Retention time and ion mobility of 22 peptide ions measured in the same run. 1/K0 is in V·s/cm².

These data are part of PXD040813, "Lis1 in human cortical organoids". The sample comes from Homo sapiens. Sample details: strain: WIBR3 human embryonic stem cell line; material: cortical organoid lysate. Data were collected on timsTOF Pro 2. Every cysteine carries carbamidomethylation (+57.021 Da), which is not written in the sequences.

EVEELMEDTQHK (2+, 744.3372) RT 24.8 min; 1/K0 = 0.971
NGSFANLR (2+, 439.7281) RT 18.2 min; 1/K0 = 0.743
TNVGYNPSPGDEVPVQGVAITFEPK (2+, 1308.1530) RT 65.9 min; 1/K0 = 1.246
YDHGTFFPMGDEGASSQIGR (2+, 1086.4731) RT 52.0 min; 1/K0 = 1.135
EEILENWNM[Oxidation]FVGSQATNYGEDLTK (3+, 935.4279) RT 76.0 min; 1/K0 = 0.985
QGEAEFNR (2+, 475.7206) RT 8.5 min; 1/K0 = 0.792
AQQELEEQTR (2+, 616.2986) RT 9.0 min; 1/K0 = 0.877
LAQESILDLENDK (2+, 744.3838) RT 51.2 min; 1/K0 = 0.962
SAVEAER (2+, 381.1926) RT 0.0 min; 1/K0 = 0.697
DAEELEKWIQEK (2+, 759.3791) RT 53.9 min; 1/K0 = 1.016
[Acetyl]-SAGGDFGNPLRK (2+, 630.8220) RT 34.7 min; 1/K0 = 0.927
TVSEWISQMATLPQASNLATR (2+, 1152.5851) RT 78.0 min; 1/K0 = 1.216
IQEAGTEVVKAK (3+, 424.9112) RT 12.2 min; 1/K0 = 0.736
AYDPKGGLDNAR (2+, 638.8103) RT 13.4 min; 1/K0 = 0.897
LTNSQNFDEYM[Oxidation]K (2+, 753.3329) RT 24.4 min; 1/K0 = 0.956
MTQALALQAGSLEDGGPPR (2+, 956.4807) RT 51.5 min; 1/K0 = 1.109
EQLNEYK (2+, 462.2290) RT 9.6 min; 1/K0 = 0.786
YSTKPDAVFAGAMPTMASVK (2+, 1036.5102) RT 55.1 min; 1/K0 = 1.147
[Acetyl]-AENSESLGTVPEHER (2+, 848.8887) RT 29.1 min; 1/K0 = 1.033
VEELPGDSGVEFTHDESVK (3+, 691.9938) RT 42.8 min; 1/K0 = 0.931
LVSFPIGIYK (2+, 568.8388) RT 62.9 min; 1/K0 = 0.848
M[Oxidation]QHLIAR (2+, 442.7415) RT 6.3 min; 1/K0 = 0.775